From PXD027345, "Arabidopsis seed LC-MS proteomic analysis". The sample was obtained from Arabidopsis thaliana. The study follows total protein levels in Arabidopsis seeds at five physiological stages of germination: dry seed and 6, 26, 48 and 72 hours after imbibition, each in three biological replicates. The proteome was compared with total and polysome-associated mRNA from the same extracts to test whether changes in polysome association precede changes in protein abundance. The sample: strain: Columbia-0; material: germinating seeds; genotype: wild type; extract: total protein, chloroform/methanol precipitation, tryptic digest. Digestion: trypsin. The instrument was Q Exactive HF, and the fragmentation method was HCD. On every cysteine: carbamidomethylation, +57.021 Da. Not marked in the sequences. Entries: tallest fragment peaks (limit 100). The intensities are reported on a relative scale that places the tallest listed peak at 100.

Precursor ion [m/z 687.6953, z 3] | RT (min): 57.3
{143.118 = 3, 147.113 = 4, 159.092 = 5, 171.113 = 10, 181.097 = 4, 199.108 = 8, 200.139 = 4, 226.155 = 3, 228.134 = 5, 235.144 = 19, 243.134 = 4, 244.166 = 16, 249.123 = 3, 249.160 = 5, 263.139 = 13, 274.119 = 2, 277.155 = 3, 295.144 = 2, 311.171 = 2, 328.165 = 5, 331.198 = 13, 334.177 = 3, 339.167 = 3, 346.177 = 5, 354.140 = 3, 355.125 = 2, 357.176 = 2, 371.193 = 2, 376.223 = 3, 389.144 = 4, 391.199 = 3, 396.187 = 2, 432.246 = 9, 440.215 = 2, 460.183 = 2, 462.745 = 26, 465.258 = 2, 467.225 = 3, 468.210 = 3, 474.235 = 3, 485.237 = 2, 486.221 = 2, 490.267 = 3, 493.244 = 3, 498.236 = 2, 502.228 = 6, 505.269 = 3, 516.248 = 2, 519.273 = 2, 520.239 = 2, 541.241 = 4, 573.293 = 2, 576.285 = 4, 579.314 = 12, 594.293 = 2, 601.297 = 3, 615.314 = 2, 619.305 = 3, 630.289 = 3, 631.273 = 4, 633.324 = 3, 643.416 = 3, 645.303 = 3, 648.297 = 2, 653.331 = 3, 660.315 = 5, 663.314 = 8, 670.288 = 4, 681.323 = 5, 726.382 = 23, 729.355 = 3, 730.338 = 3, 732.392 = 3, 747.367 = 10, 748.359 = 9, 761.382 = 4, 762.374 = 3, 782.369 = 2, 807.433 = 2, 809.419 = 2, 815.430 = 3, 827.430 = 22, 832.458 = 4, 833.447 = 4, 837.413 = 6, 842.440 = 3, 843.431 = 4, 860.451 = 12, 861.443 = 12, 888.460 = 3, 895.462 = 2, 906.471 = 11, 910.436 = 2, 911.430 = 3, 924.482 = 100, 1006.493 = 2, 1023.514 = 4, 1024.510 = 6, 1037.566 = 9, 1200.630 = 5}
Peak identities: 143.118 -> internal-GL-CO; 147.113 -> y1; 171.113 -> internal-GL; 181.097 -> internal-PT-H2O; 199.108 -> internal-PT; 226.155 -> y2-H2O; 228.134 -> internal-GGL; 235.144 -> a2; 243.134 -> internal-IE; 244.166 -> y2; 249.123 -> internal-TF; 249.160 -> internal-LY-CO; 263.139 -> b2; 277.155 -> internal-LY; 295.144 -> internal-FF; 328.165 -> internal-PTF-H2O; 331.198 -> y3; 334.177 -> internal-GLY; 346.177 -> internal-PTF; 371.193 -> internal-IEQ; 376.223 -> b3; 391.199 -> internal-GGLY; 432.246 -> y4; 462.745 -> y8²⁺; 493.244 -> internal-PTFF; 505.269 -> b4; 579.314 -> y5; 594.293 -> internal-PTFFT; 615.314 -> b5-H2O; 633.324 -> b5; 681.323 -> internal-PTFFTS; 726.382 -> y6; 729.355 -> b7-H2O; 730.338 -> b7-NH3; 747.367 -> b7; 809.419 -> y7-H2O; 827.430 -> y7; 832.458 -> a8; 842.440 -> b8-H2O; 843.431 -> b8-NH3; 860.451 -> b8; 906.471 -> y8-H2O; 924.482 -> y8; 1006.493 -> b9-NH3; 1023.514 -> b9; 1024.510 -> b9 13C; 1037.566 -> y9; 1200.630 -> y10
Leading candidate: YVIEQGGLYLPTFFTSPK via the M+1 peak
Estimated confidence: probable
Monoisotopic mass: 2059.0666 Da
Explained intensity: 71%
Measured neutral mass: 2060.064 Da (M+1 peak)